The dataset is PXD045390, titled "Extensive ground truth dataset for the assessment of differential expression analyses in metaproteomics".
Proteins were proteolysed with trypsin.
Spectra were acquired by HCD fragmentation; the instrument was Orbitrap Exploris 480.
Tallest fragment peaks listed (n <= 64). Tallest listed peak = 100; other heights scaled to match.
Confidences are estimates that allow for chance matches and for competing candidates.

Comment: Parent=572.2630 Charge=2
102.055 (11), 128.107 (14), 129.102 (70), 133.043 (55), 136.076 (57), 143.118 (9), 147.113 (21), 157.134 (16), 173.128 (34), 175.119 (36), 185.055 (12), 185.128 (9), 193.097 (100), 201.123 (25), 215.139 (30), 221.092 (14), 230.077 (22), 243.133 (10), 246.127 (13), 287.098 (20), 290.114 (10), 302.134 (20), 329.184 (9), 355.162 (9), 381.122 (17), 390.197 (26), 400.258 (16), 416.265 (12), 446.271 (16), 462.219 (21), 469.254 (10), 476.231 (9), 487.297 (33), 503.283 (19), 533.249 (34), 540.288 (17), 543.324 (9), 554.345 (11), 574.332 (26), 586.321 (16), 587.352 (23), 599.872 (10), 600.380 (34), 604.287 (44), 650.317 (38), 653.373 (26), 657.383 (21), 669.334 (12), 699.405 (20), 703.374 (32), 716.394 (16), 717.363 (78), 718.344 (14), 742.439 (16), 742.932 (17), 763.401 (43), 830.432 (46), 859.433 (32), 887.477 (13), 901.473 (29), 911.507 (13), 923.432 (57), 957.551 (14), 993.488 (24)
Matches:
1. GYC(cam)LM(ox)IGGEK (99%)
Chemical formula: C48H78N12O16S2; Bonds covered: 6 of 9
Fragment assignments: a2+ at 193.097; y1-H2O+ at 129.102; y8+ at 923.432; imm. Y at 136.076; imm. C(cam) at 133.043; y7+ at 763.401; y6+ at 650.317; y8-CH4SO+ at 859.433; y4+ at 390.197; y8++ at 462.219; y1+ at 147.113; y7-CH4SO+ at 699.405; y5+ at 503.283; b3+ at 381.122; y6-CH4SO+ at 586.321; b2+ at 221.092; imm. E at 102.055
Another precursor seems to contribute: DNGIDLKNDKLALQR, 3+, precursor 571.65. Ions: y1+ at 175.119; b2+ at 230.077; b3+ at 287.098; y4+ at 487.297; y5+ at 600.380; y8+ at 957.551